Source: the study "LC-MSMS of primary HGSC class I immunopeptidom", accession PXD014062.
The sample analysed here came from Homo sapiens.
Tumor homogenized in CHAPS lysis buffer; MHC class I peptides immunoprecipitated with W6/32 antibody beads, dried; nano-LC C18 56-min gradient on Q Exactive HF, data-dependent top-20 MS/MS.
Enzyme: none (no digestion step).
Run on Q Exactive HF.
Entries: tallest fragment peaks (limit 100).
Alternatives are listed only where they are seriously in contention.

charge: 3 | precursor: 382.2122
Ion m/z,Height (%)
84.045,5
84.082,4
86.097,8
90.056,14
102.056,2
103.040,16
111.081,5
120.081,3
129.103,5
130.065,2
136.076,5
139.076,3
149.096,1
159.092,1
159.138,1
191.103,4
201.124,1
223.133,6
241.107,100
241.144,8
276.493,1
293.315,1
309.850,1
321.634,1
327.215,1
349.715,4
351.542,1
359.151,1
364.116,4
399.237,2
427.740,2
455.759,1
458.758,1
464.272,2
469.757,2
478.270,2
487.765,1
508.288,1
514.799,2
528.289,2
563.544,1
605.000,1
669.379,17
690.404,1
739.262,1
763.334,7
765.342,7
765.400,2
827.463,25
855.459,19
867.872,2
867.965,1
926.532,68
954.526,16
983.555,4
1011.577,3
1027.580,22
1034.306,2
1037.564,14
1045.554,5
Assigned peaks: 926.532 is a7 | 827.463 is a6 | 855.459 is b6 | 669.379 is b5 | 954.526 is b7 | 90.056 is y1 | 1037.564 is b8-18 | 1045.554 is y8 | 84.045 is Imm-E-18 | 191.103 is y2 | 102.056 is Imm-E | 528.289 is b8(2+) | 201.124 is a2 | 159.092 is Imm-W | 458.758 is y7(2+)
Best match: VERQRWVTA (almost certain)
Modified residues: none; Formula: C50H81N17O14; Backbone bonds with an ion: 6 of 8; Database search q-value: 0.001; Protein match: Oxysterol-binding protein 1 (OSBP, P22059); Location: 167-175; Observed mass: 1143.615 Da